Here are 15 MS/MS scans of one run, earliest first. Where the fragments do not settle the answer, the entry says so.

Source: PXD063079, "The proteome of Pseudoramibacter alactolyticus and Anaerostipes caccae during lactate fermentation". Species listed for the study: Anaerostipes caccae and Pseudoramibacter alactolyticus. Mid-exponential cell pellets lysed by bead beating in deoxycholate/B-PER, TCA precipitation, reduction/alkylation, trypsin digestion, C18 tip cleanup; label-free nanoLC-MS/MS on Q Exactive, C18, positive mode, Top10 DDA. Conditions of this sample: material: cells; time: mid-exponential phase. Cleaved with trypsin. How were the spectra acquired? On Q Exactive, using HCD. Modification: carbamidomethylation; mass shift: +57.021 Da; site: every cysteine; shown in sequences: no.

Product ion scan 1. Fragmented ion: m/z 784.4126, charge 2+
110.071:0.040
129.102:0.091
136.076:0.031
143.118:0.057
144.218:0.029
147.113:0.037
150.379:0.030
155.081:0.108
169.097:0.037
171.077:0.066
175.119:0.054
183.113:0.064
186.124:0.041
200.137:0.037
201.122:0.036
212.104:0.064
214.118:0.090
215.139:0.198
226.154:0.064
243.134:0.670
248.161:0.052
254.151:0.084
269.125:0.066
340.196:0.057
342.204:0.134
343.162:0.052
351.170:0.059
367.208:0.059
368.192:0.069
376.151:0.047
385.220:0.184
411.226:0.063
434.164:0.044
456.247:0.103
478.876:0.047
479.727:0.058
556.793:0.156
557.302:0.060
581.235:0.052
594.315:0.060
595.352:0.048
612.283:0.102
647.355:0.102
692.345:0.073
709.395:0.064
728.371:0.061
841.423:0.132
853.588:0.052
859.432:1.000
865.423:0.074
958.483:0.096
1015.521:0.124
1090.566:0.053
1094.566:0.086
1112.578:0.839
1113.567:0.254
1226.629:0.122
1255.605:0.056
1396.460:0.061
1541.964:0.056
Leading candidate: IEVNPGVPDYVHTK - 99%
Peaks accounted for: imm(H) 110.071, y_1-18 129.102, imm(Y) 136.076, y_1 147.113, internal PG 155.081, internal VN-28 186.124, internal NP 212.104, internal VN 214.118, a_2 215.139, b_2 243.134, y_2 248.161, internal PGV 254.151, internal NPG 269.125, b_3 342.204, internal EVN 343.162, y_3-18 367.208, y_3-17 368.192, internal PDY 376.151, y_3 385.220, b_4 456.247, y_10(2+) 556.793, internal PDYVH 612.283, y_5 647.355, b_7 709.395, y_7-18 841.423, y_7 859.432, y_9 1015.521, y_10-18 1094.566, y_10 1112.578, y_11 1226.629

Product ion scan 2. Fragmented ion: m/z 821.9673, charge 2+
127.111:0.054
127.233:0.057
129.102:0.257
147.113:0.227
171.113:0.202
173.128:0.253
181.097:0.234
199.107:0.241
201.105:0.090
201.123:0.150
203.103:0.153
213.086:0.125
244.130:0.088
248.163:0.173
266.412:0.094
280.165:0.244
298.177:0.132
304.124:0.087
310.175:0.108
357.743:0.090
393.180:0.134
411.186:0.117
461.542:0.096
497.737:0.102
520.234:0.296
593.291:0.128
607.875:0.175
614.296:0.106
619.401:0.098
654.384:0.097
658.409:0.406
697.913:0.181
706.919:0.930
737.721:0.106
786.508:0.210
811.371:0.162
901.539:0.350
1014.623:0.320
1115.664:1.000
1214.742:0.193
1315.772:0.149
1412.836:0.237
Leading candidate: ETPTVTIDKPISLTK - 99%
Peaks accounted for: y_1-18 129.102, y_1 147.113, internal TP-28 171.113, internal TV-28 173.128, internal TP-18 181.097, internal TP 199.107, internal TV 201.123, a_2 203.103, b_2-18 213.086, internal DK 244.130, y_2 248.163, internal PTV-18 280.165, internal PTV 298.177, b_4-18 411.186, y_11(2+) 607.875, y_6 658.409, y_13-18(2+) 697.913, y_13(2+) 706.919, y_7 786.508, y_8 901.539, y_9 1014.623, y_10 1115.664, y_11 1214.742, y_12 1315.772, y_13 1412.836

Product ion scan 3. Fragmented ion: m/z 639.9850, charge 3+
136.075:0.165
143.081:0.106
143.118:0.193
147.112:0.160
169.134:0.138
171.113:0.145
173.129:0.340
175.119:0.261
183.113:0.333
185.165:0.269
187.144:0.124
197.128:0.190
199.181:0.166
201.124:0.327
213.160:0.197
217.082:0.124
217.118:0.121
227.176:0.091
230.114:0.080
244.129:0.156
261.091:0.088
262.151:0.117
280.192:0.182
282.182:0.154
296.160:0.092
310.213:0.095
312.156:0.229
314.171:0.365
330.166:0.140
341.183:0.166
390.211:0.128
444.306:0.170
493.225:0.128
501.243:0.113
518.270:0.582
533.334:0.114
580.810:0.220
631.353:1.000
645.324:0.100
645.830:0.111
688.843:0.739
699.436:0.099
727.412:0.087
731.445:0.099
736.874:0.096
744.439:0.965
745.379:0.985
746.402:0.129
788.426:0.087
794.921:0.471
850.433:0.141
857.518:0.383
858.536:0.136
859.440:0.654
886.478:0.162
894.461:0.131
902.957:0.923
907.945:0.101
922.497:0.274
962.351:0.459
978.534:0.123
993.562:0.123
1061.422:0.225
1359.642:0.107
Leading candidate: AAADAM[Oxidation]QDGDVILLQNTR - 90%
Peaks accounted for: b_2 143.081, y_1 175.119, y_3 390.211, y_4-17 501.243, y_4 518.270, y_5 631.353, y_6-17 727.412, y_6 744.439, y_7 857.518, b_10 962.351, b_11 1061.422

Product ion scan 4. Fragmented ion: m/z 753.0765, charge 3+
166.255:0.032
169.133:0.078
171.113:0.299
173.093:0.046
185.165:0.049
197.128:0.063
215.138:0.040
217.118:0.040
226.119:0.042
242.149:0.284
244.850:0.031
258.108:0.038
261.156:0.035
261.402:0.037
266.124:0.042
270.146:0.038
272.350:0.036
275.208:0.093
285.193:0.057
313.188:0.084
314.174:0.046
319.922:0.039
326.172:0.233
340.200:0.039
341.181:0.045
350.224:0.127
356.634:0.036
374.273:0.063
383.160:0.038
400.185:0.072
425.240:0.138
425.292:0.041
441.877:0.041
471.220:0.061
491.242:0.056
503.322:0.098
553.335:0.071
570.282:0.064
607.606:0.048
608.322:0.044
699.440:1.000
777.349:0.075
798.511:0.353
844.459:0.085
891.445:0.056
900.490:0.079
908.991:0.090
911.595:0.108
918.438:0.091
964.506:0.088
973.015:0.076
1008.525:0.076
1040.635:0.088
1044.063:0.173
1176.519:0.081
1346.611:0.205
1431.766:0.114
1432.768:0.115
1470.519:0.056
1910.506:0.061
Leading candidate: AVAAQEAGKFDEEIVPVEVKK - 99%
Peaks accounted for: internal VP-28 169.133, b_2 171.113, internal VP 197.128, b_3 242.149, internal QE 258.108, y_2 275.208, a_4 285.193, b_4 313.188, internal PVE 326.172, y_6(2+) 350.224, y_3 374.273, internal AAQE 400.185, internal VPVE 425.240, y_4 503.322, internal PVEVK 553.335, b_6 570.282, y_6 699.440, y_7 798.511, y_15(2+) 844.459, y_16-17(2+) 900.490, y_16(2+) 908.991, y_8 911.595, y_17-17(2+) 964.506, y_17(2+) 973.015, y_18(2+) 1008.525, y_9 1040.635, y_19(2+) 1044.063, b_13 1346.611, y_12 1431.766, y_12 M+1 1432.768

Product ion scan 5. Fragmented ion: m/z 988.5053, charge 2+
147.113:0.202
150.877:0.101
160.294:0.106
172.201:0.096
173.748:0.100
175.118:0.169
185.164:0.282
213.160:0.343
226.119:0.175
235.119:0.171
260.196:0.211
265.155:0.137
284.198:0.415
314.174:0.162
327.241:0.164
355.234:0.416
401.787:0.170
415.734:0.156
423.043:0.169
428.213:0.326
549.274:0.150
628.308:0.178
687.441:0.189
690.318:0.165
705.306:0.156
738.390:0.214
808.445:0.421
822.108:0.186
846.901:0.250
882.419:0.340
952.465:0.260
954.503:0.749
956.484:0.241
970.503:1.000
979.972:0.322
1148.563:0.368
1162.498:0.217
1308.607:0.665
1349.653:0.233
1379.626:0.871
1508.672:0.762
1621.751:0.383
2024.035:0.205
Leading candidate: LVAALEACGCDEGKEILK - 90%
Peaks accounted for: y_1 147.113, a_2 185.164, b_2 213.160, y_2 260.196, b_3 284.198, a_4 327.241, b_4 355.234, y_6 687.441, y_12(2+) 690.318, y_15(2+) 846.901, y_16(2+) 882.419, y_10 1148.563, y_12 1379.626, y_13 1508.672, y_14 1621.751

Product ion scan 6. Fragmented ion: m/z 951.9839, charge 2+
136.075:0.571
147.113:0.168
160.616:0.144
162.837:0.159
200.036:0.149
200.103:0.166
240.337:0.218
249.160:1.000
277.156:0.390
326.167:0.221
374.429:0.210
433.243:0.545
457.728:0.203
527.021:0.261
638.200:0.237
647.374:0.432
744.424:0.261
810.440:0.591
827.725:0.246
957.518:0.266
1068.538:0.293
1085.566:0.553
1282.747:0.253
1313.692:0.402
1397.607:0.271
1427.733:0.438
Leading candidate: YIAQNDIQFYTINATK - 99%
Peaks accounted for: imm(Y) 136.075, y_1 147.113, internal AQ 200.103, a_2 249.160, b_2 277.156, y_4 433.243, y_6 647.374, y_7 810.440, y_8 957.518, y_9-17 1068.538, y_9 1085.566, y_11 1313.692, y_12 1427.733

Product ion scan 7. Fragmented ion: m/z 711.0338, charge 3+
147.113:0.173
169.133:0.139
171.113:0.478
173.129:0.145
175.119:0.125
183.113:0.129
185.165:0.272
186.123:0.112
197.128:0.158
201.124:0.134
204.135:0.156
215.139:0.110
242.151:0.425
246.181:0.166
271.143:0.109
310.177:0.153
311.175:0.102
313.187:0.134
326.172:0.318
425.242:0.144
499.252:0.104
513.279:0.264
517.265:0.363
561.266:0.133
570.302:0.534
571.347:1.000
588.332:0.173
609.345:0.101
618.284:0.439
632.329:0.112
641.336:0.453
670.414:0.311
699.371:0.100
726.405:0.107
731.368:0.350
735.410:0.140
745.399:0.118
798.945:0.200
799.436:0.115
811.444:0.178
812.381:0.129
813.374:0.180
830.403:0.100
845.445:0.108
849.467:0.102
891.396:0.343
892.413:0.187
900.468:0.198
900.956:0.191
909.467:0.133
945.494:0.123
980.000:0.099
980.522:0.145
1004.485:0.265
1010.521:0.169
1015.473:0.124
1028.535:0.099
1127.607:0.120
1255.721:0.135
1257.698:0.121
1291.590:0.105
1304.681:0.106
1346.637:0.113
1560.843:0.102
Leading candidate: LKEAGEGEITVLCIGGEEAR - 90%
Peaks accounted for: y_1 175.119, b_4-17 425.242, y_5 561.266, y_6 618.284, y_7 731.368, y_8 891.396, b_9-18 909.467, y_9 1004.485, b_10-18 1010.521, b_10 1028.535, b_11 1127.607
Probable co-eluting peptide: AVAAQEAGKFDEEIVPVEVK [z=3] - y_1 147.113, b_2 171.113, b_3 242.151, y_2 246.181, b_4 313.187, y_5 571.347, y_6 670.414

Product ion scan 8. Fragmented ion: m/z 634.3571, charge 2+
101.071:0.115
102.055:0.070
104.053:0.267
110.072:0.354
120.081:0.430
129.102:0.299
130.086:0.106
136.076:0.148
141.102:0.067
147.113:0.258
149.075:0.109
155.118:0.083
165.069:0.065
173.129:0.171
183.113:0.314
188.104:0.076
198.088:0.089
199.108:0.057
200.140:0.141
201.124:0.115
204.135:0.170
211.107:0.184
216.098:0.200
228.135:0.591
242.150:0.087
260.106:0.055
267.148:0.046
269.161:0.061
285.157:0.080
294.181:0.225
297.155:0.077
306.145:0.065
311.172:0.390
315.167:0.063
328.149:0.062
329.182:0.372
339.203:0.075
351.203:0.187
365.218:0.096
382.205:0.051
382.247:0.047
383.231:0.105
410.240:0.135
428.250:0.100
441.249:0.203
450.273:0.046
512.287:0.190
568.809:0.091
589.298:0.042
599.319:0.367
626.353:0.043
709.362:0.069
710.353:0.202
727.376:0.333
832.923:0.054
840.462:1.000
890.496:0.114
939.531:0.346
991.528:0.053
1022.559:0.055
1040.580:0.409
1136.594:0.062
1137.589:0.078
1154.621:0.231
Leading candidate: INTVLQSAFFK - 99%
Peaks accounted for: imm(Q) 101.071, imm(F) 120.081, y_1-18 129.102, y_1-17 130.086, y_1 147.113, internal TV-28 173.129, internal TV-18 183.113, internal NT-28 188.104, internal NT-18 198.088, a_2 200.140, internal TV 201.124, b_2-17 211.107, internal NT 216.098, b_2 228.135, internal LQ 242.150, y_2 294.181, internal NTV-18 297.155, internal SAF 306.145, b_3-18 311.172, internal NTV 315.167, b_3 329.182, b_4-18 410.240, b_4 428.250, y_3 441.249, y_4 512.287, y_10-18(2+) 568.809, y_5 599.319, y_6-18 709.362, y_6-17 710.353, y_6 727.376, y_7 840.462, y_8 939.531, y_9-18 1022.559, y_9 1040.580, y_10-17 1137.589, y_10 1154.621

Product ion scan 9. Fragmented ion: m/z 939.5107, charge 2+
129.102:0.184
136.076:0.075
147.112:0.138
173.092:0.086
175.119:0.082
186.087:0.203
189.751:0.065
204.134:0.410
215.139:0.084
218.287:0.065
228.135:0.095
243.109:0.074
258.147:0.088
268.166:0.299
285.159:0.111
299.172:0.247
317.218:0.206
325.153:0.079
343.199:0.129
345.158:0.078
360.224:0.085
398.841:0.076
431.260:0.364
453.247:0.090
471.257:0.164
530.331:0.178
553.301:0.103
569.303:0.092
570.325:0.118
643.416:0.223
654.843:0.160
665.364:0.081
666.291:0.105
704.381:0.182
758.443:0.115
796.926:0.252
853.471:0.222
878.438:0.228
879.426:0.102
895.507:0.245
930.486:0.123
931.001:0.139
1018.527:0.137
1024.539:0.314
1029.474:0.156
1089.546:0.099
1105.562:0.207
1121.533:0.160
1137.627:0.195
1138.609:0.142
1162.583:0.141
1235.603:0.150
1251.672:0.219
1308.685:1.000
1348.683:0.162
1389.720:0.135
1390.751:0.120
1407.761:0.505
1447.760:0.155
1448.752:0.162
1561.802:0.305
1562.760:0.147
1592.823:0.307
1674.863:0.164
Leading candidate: ATIGQVGNIEHDLVNIGK - 99%
Peaks accounted for: y_1-18 129.102, y_1 147.112, b_2 173.092, internal GQ 186.087, y_2 204.134, internal TI 215.139, internal QV 228.135, b_3-18 268.166, internal GQV 285.159, internal IGQ 299.172, y_3 317.218, b_4 343.199, y_4 431.260, b_5-18 453.247, b_5 471.257, y_5 530.331, b_6-17 553.301, b_6 570.325, y_6 643.416, y_12(2+) 654.843, y_13(2+) 704.381, y_7 758.443, y_15(2+) 796.926, y_16(2+) 853.471, y_8 895.507, parent-17(2+) 931.001, y_9 1024.539, y_10 1137.627, b_12 1235.603, y_11 1251.672, y_12 1308.685, b_13 1348.683, y_13-17 1390.751, y_13 1407.761, b_14 1447.760, b_14 M+1 1448.752, b_15 1561.802, y_15 1592.823, b_16 1674.863

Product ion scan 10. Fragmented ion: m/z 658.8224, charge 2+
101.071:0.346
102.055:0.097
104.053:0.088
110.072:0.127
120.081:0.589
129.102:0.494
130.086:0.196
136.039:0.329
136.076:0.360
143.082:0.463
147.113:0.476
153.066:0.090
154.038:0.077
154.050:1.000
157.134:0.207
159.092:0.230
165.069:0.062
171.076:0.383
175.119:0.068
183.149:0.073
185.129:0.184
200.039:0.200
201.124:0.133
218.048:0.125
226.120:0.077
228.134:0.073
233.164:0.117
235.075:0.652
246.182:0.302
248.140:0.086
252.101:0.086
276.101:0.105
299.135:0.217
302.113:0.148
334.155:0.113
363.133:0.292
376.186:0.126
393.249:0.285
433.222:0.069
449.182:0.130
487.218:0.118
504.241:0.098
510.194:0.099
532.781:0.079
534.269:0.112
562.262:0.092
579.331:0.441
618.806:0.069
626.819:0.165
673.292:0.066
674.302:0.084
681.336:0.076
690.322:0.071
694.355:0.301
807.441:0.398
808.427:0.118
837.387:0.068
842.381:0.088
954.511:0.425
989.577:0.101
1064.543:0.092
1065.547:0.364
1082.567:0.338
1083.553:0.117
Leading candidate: SM[Oxidation]QFLDWFVK - 99%
Peaks accounted for: imm(Q) 101.071, imm(M) 104.053, imm(F) 120.081, y_1-18 129.102, y_1-17 130.086, y_1 147.113, imm(W) 159.092, b_2-64 171.076, b_2 235.075, y_2 246.182, internal M[Oxidation]Q 276.101, b_3-64 299.135, internal DW 302.113, internal WF 334.155, b_3 363.133, internal FLD 376.186, y_3 393.249, internal WFV 433.222, internal DWF 449.182, y_8-18(2+) 532.781, internal FLDW 562.262, y_4 579.331, parent-64(2+) 626.819, y_5 694.355, y_6 807.441, y_7 954.511, y_8-17 1065.547, y_8 1082.567

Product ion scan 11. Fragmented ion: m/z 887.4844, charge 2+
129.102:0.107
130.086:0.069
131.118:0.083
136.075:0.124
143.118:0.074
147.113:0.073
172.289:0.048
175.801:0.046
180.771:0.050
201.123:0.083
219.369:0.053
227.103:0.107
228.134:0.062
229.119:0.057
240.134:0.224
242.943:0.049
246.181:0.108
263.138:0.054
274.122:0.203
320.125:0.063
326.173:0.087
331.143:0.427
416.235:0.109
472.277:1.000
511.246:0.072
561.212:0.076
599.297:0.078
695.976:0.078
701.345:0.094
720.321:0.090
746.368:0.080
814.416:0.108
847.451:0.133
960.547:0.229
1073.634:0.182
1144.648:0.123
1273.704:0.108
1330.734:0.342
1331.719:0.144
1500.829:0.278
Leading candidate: LCGIGEALIDFIPEVK - 90%
Peaks accounted for: y_1-18 129.102, y_1-17 130.086, y_1 147.113, internal ID-28 201.123, internal PE 227.103, internal GIG 228.134, internal ID 229.119, y_2 246.181, b_2 274.122, internal PEV 326.173, b_3 331.143, y_4 472.277, b_8 814.416, y_7 847.451, y_8 960.547, y_9 1073.634, y_10 1144.648, y_11 1273.704, y_12 1330.734, y_14 1500.829

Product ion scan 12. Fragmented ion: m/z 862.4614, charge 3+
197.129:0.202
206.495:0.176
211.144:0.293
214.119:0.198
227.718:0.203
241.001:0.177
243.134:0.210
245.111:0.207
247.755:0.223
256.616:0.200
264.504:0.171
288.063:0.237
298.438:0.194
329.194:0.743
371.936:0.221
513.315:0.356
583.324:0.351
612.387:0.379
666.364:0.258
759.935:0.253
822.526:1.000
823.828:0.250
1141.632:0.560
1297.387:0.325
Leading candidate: VATGLTADCTVLEIGDFPLVAIPGR - 60%
Peaks accounted for: internal PL 211.144, internal LE 243.134, y_3 329.194, y_5 513.315, y_6 612.387, y_8 822.526, y_11 1141.632

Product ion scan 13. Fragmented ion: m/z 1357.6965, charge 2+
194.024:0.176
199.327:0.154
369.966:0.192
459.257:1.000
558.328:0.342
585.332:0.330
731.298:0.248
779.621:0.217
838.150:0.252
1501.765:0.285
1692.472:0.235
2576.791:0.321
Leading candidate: SALLEAIEADTVLLDECDVVVPTNK - 60%
Peaks accounted for: y_4 459.257, y_5 558.328, b_6 585.332, y_13 1501.765

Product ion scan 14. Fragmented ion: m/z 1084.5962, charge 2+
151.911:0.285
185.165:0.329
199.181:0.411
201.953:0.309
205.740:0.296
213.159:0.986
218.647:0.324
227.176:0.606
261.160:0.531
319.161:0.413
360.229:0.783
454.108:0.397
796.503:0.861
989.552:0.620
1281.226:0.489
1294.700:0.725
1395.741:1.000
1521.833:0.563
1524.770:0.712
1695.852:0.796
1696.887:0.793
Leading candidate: LVFLGDQTTGFSLELTWLK - 90%
Peaks accounted for: a_2 185.165, b_2 213.159, internal FL 261.160, b_3 360.229, y_8 989.552, y_11 1294.700, y_12 1395.741, y_15 1695.852

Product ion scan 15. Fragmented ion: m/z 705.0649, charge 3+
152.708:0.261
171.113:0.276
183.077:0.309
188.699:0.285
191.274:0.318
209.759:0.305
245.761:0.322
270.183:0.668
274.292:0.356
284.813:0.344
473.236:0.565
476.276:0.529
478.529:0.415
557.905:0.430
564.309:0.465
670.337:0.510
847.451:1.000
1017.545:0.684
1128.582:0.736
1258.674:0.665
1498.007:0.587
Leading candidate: GIVLTGGGSLIQGLEELIESK - 90%
Peaks accounted for: b_2 171.113, b_3 270.183, y_4 476.276, y_10-18(2+) 564.309, y_7 847.451, y_9 1017.545, y_10-17 1128.582, y_11 1258.674